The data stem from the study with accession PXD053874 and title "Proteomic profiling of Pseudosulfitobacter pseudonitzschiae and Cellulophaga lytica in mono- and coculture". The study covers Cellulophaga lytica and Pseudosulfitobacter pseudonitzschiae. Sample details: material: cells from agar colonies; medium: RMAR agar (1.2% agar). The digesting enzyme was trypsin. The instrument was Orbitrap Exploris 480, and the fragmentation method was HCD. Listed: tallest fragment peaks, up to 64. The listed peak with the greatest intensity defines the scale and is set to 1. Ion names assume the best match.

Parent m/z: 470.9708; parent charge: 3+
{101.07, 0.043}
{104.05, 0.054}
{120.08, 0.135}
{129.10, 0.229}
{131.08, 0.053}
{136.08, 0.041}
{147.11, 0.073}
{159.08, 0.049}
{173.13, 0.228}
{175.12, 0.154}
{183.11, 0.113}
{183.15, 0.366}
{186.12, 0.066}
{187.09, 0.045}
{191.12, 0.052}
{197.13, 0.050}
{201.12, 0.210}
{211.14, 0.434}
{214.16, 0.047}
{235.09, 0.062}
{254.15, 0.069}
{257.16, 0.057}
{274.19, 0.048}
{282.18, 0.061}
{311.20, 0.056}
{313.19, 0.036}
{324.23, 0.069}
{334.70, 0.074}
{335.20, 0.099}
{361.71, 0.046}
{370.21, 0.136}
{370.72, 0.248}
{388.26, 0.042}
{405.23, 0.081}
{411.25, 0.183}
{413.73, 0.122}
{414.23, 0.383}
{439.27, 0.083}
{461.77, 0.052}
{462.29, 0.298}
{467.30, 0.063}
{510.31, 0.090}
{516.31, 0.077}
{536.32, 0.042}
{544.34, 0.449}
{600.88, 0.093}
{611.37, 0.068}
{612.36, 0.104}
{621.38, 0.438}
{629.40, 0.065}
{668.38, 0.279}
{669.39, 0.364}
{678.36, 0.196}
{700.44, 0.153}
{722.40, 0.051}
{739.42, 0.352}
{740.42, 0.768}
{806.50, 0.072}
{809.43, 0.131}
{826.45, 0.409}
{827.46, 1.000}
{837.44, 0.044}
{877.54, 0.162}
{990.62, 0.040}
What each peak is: 175.12 = y1, 183.15 = a2, 211.14 = b2, 257.16 = internal-AGK, 282.18 = internal-PIA, 311.20 = y5++, 324.23 = b3, 411.25 = y3, 439.27 = y8++, 467.30 = internal-PIAGK, 544.34 = y10++, 600.88 = y11++, 621.38 = y5, 806.50 = y7, 877.54 = y8, 990.62 = y9
Candidate: PLIPIAGKPIVHR, 98%
Modifications: none | Chemical formula: C67H115N19O14 | Matched intensity: 27% | Bonds covered: 8 of 12 | Residues the ladder does not order: P1-L2, G7-K8, P9-I10, V11-H12